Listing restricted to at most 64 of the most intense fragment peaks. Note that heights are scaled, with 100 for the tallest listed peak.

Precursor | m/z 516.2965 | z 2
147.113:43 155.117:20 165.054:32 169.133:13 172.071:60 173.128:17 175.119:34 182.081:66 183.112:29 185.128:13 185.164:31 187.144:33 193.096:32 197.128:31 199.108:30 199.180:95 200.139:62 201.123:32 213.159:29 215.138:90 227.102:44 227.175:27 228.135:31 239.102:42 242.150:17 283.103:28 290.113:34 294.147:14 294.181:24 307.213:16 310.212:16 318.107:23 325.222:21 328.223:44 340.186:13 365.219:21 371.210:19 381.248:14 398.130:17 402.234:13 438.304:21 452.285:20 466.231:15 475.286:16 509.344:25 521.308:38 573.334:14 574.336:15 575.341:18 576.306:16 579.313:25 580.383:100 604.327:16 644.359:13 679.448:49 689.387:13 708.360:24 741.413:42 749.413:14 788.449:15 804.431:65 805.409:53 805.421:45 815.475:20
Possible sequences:
* IIPEITAM(+15.99)K	very likely, 90%
Elemental formula: C46H82N10O14S
Precursor error: +5.0 ppm
Cleavages seen: 6 of 8
Source protein: DNA topoisomerase 2-beta (TOP2B, Q02880)
Protein's organism: Homo sapiens
Order taken from the database: T6-A7
Labelled peaks: {"147.11": "y1", "199.18": "a2", "227.18": "b2", "294.15": "y2", "402.23": "y4-CH4SO", "466.23": "y4", "579.31": "y5", "644.36": "y6-CH4SO", "708.36": "y6", "741.41": "y7-CH4SO", "805.41": "y7"}

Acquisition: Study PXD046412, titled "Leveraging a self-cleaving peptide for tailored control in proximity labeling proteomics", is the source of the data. Species of origin: Homo sapiens. Proteolysis was carried out with trypsin. For these measurements the instrument was Q Exactive HF. Fragment m/z values are singly charged equivalents where a charge could be assigned, and as recorded otherwise.